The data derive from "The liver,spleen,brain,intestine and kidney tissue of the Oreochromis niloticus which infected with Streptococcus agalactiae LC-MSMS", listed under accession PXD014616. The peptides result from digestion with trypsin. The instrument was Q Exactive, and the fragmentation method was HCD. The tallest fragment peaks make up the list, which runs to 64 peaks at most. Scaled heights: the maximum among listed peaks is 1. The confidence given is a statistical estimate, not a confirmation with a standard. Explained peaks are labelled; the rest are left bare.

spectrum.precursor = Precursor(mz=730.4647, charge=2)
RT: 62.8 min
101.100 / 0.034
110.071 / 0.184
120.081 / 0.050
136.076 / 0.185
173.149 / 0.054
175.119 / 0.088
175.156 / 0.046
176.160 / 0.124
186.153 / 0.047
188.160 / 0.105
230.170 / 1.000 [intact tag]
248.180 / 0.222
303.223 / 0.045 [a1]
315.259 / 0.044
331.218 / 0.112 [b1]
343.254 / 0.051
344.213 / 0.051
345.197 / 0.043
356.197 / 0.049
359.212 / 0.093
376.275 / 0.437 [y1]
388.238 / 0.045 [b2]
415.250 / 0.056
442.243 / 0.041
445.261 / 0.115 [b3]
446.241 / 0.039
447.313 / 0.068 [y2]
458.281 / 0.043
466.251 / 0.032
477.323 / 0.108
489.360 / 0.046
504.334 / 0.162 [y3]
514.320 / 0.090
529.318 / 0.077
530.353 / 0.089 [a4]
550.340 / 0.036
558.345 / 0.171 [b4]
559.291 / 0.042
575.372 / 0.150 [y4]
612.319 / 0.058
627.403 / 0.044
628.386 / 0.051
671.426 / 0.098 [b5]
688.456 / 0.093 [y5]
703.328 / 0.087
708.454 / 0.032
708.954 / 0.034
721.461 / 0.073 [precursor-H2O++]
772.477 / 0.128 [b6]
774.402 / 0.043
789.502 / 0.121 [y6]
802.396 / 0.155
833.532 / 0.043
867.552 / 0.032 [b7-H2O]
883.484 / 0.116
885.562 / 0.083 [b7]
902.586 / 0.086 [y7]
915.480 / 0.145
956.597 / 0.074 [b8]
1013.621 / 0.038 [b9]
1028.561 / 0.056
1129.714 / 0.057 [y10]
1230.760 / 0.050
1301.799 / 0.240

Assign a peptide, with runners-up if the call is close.
(tmt)-TGGLLTLAGAK(tmt) 0.99

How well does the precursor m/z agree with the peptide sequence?
Theory gives m/z 730.4661; the error is then -1.9 ppm.

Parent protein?
Dihydropteridine reductase (QDPR, I3IYE7), residues 121 to 131.

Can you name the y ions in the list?
y1, y2, y3, y4, y5, y6, y7 and y10.

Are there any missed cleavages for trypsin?
No site was missed.